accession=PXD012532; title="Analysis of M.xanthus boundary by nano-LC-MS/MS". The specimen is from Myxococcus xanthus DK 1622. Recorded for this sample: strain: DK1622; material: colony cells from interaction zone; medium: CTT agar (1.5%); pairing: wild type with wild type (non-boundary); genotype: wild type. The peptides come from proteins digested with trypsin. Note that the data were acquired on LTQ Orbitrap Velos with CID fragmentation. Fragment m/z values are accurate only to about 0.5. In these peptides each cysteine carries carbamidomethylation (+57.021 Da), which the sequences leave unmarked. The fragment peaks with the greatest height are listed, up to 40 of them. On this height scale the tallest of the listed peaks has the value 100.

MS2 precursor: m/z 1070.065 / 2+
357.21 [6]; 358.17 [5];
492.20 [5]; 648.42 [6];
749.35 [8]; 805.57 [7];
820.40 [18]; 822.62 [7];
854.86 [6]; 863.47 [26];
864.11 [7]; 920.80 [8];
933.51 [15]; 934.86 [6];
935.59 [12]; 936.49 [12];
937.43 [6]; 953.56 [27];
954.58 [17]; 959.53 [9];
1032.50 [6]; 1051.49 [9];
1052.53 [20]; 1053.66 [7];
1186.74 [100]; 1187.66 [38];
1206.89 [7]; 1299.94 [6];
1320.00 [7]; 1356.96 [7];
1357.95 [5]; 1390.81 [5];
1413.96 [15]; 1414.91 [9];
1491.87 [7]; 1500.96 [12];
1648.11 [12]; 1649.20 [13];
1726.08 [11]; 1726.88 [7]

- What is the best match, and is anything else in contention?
  #1 LSVNPQSGGLPGVLATRPGDFG | confident, 99%

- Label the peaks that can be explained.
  {"492.20": "y5", "648.42": "y6", "749.35": "y7", "820.40": "y8", "822.62": "b9-H2O", "863.47": "y18²⁺", "920.80": "y19²⁺", "933.51": "y9", "935.59": "b10-H2O", "953.56": "b10", "954.58": "b10+i", "1186.74": "y12", "1187.66": "y12+i", "1206.89": "b13", "1299.94": "y13", "1320.00": "b14", "1356.96": "y14", "1357.95": "y14+i", "1390.81": "b15", "1413.96": "y15", "1414.91": "y15+i", "1491.87": "b16", "1500.96": "y16", "1648.11": "b17", "1649.20": "b17+i", "1726.08": "y18"}

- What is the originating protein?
  TonB-dependent transporter Oar (oar, P38370), residues 391 to 412 (not unique: other genes encoding it, 1).